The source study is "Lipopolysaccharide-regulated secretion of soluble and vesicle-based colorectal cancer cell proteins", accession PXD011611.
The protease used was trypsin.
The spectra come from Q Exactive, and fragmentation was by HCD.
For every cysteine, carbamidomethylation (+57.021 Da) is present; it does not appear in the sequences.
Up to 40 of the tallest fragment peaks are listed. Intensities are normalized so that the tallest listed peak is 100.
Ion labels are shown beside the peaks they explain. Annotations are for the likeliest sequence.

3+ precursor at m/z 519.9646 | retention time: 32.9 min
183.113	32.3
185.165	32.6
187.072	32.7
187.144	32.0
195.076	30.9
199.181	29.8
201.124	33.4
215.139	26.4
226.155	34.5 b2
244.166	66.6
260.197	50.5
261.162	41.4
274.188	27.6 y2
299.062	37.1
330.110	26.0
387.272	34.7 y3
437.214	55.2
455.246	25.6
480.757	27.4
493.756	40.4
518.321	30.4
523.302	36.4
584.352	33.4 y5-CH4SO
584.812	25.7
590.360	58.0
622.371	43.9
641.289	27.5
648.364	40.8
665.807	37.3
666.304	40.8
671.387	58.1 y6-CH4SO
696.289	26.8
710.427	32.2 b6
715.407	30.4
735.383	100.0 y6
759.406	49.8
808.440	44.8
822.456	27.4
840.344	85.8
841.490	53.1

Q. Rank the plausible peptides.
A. KPKVEQLSNM(ox)IVR (99%)

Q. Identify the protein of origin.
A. Transforming growth factor beta-1 proprotein (TGFB1, P01137), residues 373 to 385.

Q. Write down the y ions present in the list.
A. y2, y3 and y6.

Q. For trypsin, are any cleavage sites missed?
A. 1 left uncut: after K3.